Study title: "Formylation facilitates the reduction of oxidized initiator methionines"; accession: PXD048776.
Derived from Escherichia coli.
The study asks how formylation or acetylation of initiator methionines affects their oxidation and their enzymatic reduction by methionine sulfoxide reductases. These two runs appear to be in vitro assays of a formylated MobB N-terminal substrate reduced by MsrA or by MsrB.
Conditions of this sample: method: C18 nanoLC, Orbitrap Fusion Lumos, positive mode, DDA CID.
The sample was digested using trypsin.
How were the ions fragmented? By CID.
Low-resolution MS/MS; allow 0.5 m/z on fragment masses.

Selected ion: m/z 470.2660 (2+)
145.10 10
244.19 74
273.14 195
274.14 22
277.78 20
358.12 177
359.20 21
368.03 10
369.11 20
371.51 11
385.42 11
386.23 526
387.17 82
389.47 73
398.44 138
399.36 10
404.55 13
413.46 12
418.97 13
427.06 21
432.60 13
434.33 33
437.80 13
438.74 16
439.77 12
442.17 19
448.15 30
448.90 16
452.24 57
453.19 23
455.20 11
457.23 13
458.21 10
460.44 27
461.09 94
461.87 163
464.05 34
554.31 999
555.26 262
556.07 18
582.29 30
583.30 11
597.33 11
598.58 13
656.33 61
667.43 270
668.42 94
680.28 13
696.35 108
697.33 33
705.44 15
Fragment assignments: 554.31 -> y5; 386.23 -> b4; 667.43 -> y6; 555.26 -> y5 M+1; 273.14 -> b3; 358.12 -> y3; 398.44 -> y7++; 696.35 -> b7; 461.09 -> parent-H2O++; 668.42 -> y6 M+1; 387.17 -> b4 M+1; 244.19 -> y2; 697.33 -> b7 M+1; 582.29 -> b6; 359.20 -> y3 M+1; 277.78 -> y5++; 583.30 -> b6 M+1
Possible identities: {"SGQIPVNPK": "almost certain"}
Molecular formula: C41H70N12O13; Precursor mass error: -1.2 ppm; Intensity explained: 79%; Bond coverage: 5 of 8; Source protein: 2-iminobutanoate/2-iminopropanoate deaminase (ridA, P0AF93); Neutral mass: 938.517 Da; Peptide ends: one end was not made by the enzyme; Residues the ladder does not order: S1-G2, P5-V6, P8-K9